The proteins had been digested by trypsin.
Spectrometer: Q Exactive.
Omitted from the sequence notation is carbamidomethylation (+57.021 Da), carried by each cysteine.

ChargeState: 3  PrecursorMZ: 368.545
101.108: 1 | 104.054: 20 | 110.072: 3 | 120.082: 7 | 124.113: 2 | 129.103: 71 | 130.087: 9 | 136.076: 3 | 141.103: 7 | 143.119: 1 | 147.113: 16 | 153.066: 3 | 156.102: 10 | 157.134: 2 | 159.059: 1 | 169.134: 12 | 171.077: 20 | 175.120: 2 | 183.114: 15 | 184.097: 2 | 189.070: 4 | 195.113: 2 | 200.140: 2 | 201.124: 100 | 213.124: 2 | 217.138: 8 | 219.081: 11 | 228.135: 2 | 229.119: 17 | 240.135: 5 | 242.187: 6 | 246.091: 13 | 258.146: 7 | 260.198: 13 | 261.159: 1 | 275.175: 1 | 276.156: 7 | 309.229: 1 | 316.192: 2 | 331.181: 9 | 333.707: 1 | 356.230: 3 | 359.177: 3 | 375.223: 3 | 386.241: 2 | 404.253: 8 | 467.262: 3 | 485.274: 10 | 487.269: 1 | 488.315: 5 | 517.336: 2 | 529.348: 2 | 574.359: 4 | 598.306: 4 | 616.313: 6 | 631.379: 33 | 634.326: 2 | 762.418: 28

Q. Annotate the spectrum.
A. 201.12 a2 | 129.10 y1-H2O | 631.38 y6 | 762.42 y7 | 104.05 immonium M | 229.12 b2 | 147.11 y1 | 246.09 internal-MGG | 130.09 y1-NH3 | 404.25 y3 | 276.16 y2 | 258.15 y2-H2O | 242.19 internal-LK | 574.36 y5 | 189.07 internal-MG | 359.18 internal-IMGG | 356.23 internal-GGLK | 228.14 internal-GGL | 386.24 y3-H2O | 517.34 y4 | 316.19 y6++ | 101.11 immonium K

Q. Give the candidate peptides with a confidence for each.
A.
1. LDIMGGLKEK: 0.99

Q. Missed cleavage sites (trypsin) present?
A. Count: 1. Location: after K8.

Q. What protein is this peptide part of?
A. Cytoplasmic filament protein A (cfpA, Q9RR47, Treponema phagedenis), residues 65 to 74.